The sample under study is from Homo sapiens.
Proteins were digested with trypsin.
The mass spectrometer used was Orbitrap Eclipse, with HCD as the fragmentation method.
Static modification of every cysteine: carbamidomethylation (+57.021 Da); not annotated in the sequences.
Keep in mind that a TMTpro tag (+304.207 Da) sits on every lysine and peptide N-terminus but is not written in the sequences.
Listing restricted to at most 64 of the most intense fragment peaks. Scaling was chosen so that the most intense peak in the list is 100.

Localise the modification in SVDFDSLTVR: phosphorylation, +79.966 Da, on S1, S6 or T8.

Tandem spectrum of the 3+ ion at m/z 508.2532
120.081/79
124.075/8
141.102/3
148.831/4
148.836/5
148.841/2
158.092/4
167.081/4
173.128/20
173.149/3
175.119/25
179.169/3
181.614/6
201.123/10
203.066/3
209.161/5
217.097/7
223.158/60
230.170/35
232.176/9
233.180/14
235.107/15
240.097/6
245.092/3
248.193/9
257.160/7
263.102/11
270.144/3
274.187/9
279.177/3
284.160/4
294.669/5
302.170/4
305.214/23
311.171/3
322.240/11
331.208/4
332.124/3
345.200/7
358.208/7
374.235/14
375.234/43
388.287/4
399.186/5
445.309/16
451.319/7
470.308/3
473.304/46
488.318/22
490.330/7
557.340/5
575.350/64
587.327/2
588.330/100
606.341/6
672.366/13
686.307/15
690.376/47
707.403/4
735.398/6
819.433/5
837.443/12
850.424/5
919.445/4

The ion evidence from y5 at 575.350, b3 at 686.307 and y6 at 690.376 matches a modified S1 and not a modification on S6. Take y3 at 375.234, y5 at 575.350 and y6 at 690.376: this evidence fits S1 and not T8. So it is S1: S(ph)VDFDSLTVR.

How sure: 99%
Fragment annotation: 120.081 = F immonium, 158.092 = y1-NH3, 173.128 = int(SL-CO), 175.119 = y1, 201.123 = int(SL), 203.066 = int(DS), 235.107 = int(DF-CO), 257.160 = y2-NH3, 263.102 = int(DF), 274.187 = y2, 279.177 = y5-H2O 2+, 284.160 = int(SLT-H2O), 302.170 = int(SLT), 305.214 = tag ion, 358.208 = y3-NH3, 375.234 = y3, 470.308 = y4-H2O, 473.304 = b2-H3PO4, 488.318 = y4, 557.340 = y5-H2O, 575.350 = y5, 588.330 = b3-H3PO4, 672.366 = y6-H2O, 686.307 = b3, 690.376 = y6, 735.398 = b4-H3PO4, 819.433 = y7-H2O, 837.443 = y7, 850.424 = b5-H3PO4